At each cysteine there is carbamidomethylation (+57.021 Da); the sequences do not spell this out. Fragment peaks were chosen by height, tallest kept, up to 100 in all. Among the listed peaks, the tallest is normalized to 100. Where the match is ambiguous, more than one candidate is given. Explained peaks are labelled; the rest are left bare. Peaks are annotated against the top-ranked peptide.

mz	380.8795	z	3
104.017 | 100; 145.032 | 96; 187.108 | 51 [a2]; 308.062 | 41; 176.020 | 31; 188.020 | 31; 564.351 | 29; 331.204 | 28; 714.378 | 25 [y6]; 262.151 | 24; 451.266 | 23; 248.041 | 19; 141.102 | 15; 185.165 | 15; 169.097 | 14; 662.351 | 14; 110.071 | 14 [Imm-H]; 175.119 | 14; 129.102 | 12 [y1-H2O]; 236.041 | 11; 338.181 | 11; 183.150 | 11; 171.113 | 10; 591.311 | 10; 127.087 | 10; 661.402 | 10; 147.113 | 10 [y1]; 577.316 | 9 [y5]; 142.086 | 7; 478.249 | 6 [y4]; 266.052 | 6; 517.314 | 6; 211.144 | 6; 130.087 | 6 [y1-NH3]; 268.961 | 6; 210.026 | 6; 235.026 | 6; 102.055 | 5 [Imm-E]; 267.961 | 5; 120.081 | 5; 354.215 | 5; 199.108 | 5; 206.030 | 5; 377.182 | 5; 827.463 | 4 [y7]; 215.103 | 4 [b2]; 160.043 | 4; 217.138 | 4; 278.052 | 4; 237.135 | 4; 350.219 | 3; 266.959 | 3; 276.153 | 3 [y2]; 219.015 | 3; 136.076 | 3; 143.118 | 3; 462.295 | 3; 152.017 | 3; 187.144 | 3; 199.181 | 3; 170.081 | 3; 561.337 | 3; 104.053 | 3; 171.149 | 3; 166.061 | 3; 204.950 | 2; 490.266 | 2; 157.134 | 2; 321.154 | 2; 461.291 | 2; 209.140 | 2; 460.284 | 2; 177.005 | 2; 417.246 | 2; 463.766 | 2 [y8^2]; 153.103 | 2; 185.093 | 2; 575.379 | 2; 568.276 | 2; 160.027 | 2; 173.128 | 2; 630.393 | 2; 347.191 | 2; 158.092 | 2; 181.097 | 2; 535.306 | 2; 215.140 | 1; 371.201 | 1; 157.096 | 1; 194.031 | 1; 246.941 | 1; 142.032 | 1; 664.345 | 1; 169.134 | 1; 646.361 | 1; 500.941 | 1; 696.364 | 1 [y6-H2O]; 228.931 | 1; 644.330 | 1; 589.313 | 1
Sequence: DVVIHVTTEK 99%
Formula: C50H85N13O17
Theoretical neutral mass: 1139.6186 Da
Precursor error: -1.7 ppm
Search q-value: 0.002

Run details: Digestion: trypsin. Instrument = Orbitrap Fusion. Peaks come from MaxQuant's processed lists, in which most multiply charged fragments are given as 1+.